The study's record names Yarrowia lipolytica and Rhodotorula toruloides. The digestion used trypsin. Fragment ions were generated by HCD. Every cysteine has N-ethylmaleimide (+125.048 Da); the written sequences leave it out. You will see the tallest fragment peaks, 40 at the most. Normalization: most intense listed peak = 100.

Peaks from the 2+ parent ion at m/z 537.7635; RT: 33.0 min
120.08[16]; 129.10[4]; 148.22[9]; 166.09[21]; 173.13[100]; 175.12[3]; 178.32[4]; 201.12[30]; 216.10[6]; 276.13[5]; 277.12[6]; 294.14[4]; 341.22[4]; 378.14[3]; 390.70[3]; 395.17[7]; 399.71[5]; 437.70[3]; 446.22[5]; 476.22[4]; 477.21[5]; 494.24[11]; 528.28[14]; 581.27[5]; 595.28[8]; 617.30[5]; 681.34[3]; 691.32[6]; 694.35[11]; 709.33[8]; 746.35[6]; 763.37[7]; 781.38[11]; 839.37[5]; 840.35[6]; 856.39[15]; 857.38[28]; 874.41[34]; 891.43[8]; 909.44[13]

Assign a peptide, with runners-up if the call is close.
TVQEHVSQF
Conf.: confident
Other candidates: nothing close

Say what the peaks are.
120.08  Imm-F
166.09  y1+
173.13  a2+
201.12  b2+
216.10  SQ internal
276.13  y2-H2O+
277.12  y2-NH3+
294.14  y2+
395.17  QEH internal
437.70  y7++
446.22  b8-H2O++
494.24  VQEH internal
595.28  b5+
617.30  y5+
694.35  b6+
746.35  y6+
763.37  b7-H2O+
781.38  b7+
856.39  y7-H2O+
857.38  y7-NH3+
874.41  y7+
891.43  b8-H2O+
909.44  b8+

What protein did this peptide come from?
ATP synthase subunit alpha (AAT19DRAFT_16359, A0A2T0A358, Rhodotorula toruloides), residues 524 to 532; number of other genes with the same peptide: 2.

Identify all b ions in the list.
b2, b5, b6, b7 and b8.

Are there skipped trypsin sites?
None.